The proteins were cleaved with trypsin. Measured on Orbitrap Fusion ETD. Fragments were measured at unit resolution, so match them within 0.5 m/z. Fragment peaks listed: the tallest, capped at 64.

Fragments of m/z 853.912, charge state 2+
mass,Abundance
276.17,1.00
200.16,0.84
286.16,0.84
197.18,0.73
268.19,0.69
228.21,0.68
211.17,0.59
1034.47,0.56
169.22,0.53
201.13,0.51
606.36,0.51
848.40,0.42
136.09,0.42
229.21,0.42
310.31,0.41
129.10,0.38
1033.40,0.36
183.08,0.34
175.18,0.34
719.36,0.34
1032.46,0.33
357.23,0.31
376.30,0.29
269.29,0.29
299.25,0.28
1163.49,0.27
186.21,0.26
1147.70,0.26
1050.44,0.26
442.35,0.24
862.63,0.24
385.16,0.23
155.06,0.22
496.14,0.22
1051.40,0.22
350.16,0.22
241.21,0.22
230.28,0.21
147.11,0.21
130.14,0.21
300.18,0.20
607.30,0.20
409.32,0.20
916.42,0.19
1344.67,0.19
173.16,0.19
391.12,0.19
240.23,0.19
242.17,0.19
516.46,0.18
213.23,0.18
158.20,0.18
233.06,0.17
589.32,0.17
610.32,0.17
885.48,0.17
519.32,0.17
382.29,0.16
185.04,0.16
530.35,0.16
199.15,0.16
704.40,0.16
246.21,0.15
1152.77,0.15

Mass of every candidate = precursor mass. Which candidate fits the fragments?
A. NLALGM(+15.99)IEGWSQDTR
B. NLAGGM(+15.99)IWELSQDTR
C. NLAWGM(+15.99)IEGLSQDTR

Answer: B
Counting the matched b and y ions gives 8 for A, 12 for B and 9 for C.

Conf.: firm
Peaks accounted for: y1-NH3 (158.20) | y1 (175.18) | a2 (200.16) | b2-NH3 (211.17) | b2 (228.21) | y2 (276.17) | b3 (299.25) | a5 (385.16) | y3 (391.12) | y4 (519.32) | y5-NH3 (589.32) | y5 (606.36) | y5 M+1 (607.30) | y6 (719.36) | y7 (848.40) | y8 (1034.47) | y9 (1147.70)